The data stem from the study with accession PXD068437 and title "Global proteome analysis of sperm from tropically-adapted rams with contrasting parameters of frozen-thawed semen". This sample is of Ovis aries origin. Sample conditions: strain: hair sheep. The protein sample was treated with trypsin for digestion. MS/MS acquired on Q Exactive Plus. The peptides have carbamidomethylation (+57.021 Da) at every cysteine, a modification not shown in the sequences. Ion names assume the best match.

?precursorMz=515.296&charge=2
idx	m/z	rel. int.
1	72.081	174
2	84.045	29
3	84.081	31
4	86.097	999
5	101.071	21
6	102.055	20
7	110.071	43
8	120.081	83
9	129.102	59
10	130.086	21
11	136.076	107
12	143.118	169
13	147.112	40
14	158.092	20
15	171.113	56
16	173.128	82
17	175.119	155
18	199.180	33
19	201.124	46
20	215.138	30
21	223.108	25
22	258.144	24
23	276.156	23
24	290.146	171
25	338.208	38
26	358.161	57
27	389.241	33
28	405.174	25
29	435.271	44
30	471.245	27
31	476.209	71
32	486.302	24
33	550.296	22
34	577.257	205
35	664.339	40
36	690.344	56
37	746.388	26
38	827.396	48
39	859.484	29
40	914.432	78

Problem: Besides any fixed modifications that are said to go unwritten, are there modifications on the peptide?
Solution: No modification to report.

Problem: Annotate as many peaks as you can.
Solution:
- y1 +K, 147.112
- y2 +E, 276.156
- y3 +L, 389.241
- y6 +DEI, 746.388
- y7 +L, 859.484
- b2 +AV, 171.113
- y1-H2O, 129.102
- y1-NH3, 130.086
- y2-H2O, 258.144
- a2, 143.118
- int(LDE), 358.161
- int(LDEI), 471.245
- imm. V, 72.081
- imm. E-H2O, 84.045
- imm. K-NH3, 84.081
- imm. L/I, 86.097
- imm. E, 102.055

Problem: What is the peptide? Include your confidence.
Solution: AVLDEILEK
How sure: 99%

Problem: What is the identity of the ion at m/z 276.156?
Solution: What appears at m/z 276.156 is y2, namely the last 2 residues (EK), charge 1+.

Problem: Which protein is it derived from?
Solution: Dynein axonemal heavy chain 17 (DNAH17, A0AC11BM36), residues 4200 to 4208; number of other genes with the same peptide: 1.